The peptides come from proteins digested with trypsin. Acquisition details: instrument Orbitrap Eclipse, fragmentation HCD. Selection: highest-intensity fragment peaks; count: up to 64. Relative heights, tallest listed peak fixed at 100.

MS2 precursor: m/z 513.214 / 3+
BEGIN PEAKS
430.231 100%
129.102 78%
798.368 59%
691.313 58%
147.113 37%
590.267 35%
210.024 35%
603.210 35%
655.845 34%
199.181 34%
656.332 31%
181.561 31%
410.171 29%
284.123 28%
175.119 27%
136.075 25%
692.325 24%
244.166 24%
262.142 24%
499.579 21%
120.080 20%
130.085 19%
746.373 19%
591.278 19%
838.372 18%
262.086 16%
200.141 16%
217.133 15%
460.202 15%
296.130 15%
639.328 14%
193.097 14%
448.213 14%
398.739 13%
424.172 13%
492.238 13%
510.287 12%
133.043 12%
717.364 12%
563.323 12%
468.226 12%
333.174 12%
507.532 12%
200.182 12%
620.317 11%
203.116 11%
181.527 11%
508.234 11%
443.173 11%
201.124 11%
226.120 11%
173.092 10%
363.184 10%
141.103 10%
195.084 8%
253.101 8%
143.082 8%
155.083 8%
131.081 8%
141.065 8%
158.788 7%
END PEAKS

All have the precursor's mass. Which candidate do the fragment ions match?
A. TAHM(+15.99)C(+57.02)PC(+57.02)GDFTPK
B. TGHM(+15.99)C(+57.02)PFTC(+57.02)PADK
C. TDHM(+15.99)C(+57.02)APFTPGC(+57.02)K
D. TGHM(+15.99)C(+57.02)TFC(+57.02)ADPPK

Candidate B: TGHM(+15.99)C(+57.02)PFTC(+57.02)PADK. In terms of matched b and y ions, the counts are 3 for A, 12 for B, 1 for C and 6 for D.

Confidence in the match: secure
Explained peaks: 147.113 y1 | 262.142 y2 | 333.174 y3 | 430.231 y4 | 590.267 y5 | 691.313 y6 | 838.372 y7 | 468.226 y8²⁺ | 296.130 b3 | 443.173 b4 | 603.210 b5 | 424.172 b7²⁺ | 129.102 y1-H2O | 130.085 y1-NH3 | 141.065 b2-H2O | 131.081 a2 | 507.532 prec-NH3³⁺ | 120.080 imm F | 133.043 imm C(cam)